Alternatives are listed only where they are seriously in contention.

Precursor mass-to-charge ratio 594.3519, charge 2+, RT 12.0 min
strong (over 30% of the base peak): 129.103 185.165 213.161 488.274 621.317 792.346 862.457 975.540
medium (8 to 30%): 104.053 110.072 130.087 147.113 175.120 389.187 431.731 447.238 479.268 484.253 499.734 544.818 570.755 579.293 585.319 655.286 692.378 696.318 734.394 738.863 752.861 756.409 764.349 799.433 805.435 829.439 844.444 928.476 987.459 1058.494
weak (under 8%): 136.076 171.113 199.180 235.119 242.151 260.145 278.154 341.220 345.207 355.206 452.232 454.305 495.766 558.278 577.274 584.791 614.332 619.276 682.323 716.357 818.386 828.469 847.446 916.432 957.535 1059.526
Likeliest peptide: VIIGAIHEAHK
Match confidence: weak, 50%
Not ruled out: VILGAIHEAHK (weak, 50%)
Precursor neutral mass: 1186.689 Da
Ions assigned for the first candidate: 110.072 imm. H | 129.103 y1-18 | 130.087 y1-17 | 147.113 y1 | 171.113 int IG | 185.165 a2 | 213.161 b2 | 242.151 int IGA | 355.206 y3 | 431.731 y8^2+ | 454.305 b5 | 479.268 y9-18^2+ | 484.253 y4 | 488.274 y9^2+ | 544.818 y10^2+ | 621.317 y5 | 734.394 y6 | 805.435 y7 | 844.444 y8-18 | 862.457 y8 | 957.535 y9-18 | 975.540 y9

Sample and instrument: Species in the dataset: Nitratidesulfovibrio vulgaris str. Hildenborough and Methanococcus maripaludis S2. The sample: material: whole cells; medium: CCMA medium, anaerobic, 37 °C; time: stationary phase. Proteolysis was carried out with trypsin. Spectra were recorded on Orbitrap Exploris 480 using HCD fragmentation.